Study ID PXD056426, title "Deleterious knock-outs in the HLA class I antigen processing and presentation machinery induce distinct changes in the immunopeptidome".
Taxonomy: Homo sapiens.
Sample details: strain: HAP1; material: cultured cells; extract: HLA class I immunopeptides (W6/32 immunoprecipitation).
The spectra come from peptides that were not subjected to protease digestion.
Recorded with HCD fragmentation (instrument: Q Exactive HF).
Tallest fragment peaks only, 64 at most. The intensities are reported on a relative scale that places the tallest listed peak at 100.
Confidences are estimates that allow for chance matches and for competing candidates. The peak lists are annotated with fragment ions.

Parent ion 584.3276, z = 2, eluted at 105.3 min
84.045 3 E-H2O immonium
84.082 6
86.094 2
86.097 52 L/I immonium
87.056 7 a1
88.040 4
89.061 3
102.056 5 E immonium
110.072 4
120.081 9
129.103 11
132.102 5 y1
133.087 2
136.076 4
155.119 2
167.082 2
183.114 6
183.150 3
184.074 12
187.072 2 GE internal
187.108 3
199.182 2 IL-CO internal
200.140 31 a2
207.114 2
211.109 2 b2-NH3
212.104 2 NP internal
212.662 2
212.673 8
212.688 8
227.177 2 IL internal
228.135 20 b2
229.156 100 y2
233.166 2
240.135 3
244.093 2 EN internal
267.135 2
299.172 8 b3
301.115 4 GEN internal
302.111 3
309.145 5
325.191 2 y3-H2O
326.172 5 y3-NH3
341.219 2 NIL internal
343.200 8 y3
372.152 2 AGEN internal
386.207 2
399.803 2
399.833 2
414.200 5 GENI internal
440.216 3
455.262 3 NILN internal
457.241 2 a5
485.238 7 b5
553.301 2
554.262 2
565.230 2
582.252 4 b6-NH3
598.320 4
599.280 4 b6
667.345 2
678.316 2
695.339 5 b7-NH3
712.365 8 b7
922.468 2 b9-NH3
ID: NLAGENILNPL, almost certain
Elemental formula: C51H86N14O17
Calculated mass: 1166.6295 Da
Intensity explained: 70%
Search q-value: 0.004
Organism: Homo sapiens
Observed mass: 1166.641 Da
Residues whose order the peaks leave open: N1-L2, G4-E5